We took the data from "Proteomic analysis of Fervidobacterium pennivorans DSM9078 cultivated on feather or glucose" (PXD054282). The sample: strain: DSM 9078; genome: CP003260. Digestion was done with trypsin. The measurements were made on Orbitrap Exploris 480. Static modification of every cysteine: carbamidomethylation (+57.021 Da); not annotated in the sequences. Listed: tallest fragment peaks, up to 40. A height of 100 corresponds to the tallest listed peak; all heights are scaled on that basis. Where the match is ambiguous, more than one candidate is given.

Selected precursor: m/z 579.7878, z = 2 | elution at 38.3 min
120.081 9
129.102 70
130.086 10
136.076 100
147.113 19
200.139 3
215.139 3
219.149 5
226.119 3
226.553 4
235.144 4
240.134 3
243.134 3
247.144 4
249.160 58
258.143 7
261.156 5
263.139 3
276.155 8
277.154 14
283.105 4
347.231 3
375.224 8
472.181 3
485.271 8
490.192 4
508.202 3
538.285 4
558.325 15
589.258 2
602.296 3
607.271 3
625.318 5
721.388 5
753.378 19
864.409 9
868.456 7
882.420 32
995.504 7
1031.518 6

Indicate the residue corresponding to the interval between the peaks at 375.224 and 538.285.
A residue mass of 163.063, that of tyrosine (Y), matches the observed gap of 163.061.

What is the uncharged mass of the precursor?
Neutral mass: 1157.561 Da; formula: (m/z − 1.00728) × 2.

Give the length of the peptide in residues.
Residues: 10.

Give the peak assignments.
| m/z | ion |
|---|---|
| 136.076 | imm Y |
| 129.102 | y1-H2O |
| 249.160 | a2 |
| 882.420 | y8 |
| 147.113 | y1 |
| 753.378 | y7 |
| 277.154 | b2 |
| 130.086 | y1-NH3 |
| 864.409 | y8-H2O |
| 276.155 | y2 |
| 375.224 | y3 |
| 258.143 | y2-H2O |
| 995.504 | y9 |
| 625.318 | y5 |
| 538.285 | y4 |
| 235.144 | YV-CO internal |
| 215.139 | LE-CO internal |
| 243.134 | LE internal |
| 263.139 | YV internal |

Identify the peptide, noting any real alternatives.
YLEGASYVEK
Certainty: 0.99
Other contenders: none
Further peaks fit a co-eluting peptide: KYFYPSLNK, charge 2, m/z 580.31; its peaks: y2 261.156, y5 558.325, b4 602.296, y6 721.388, y7 868.456, y8 1031.518